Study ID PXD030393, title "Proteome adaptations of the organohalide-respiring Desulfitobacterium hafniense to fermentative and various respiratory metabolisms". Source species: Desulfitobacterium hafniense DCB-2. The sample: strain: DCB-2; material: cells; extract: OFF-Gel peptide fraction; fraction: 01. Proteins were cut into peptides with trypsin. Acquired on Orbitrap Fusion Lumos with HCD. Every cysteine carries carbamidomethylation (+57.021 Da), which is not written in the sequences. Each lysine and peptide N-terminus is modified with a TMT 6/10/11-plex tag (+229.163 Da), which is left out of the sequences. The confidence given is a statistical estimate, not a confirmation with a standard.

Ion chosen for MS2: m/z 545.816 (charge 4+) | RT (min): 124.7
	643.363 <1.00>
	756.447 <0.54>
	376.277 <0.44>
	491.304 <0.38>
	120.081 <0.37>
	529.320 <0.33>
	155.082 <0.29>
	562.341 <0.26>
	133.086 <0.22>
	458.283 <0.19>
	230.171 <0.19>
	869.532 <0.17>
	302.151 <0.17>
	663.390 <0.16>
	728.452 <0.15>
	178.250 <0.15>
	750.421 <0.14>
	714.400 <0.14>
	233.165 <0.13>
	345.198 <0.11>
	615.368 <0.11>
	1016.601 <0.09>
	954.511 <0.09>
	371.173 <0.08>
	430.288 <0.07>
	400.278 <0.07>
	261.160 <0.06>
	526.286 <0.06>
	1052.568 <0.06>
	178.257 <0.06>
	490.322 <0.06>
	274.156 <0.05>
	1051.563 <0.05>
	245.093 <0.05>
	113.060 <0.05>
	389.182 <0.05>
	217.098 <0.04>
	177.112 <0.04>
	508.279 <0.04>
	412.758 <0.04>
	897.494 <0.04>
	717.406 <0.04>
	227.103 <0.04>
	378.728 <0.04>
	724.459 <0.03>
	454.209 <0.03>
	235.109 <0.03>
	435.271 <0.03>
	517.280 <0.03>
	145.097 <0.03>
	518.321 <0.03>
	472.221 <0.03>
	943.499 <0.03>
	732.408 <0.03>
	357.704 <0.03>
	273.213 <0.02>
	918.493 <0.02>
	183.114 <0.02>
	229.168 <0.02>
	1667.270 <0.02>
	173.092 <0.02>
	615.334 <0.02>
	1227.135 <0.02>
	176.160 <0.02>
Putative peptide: DIANLIFLPGFSTADK (0.99)
Modified residues: only the fixed ones
Elemental formula: C96[13C]8H164N20[15N]2O28
Calculated monoisotopic mass: 2179.2295 Da
Backbone bonds with an ion: 15 of 15
Species: Desulfitobacterium hafniense
Fragment assignments: y1 at 376.277, y2 at 491.304, y3 at 562.341, y4 at 663.390, y5 at 750.421, y6 at 897.494, y7 at 954.511, y8 at 1051.563, y8 2+ at 526.286, b1 at 345.198, b2 at 458.283, b3 at 529.320, b4 at 643.363, b5 at 756.447, b6 at 869.532, b7 at 1016.601, y5-H2O at 732.408, y8-H2O 2+ at 517.280, a2 at 430.288, a4 at 615.368, a5 at 728.452, internal TA-CO at 145.097, internal PG at 155.082, internal TA at 173.092, internal FS-H2O at 217.098, internal IF-CO at 233.165, internal FS at 235.109, internal IF at 261.160, internal PGF at 302.151, internal PGFS at 389.182, imm F at 120.081, whole tag at 230.171, y8 isotope at 1052.568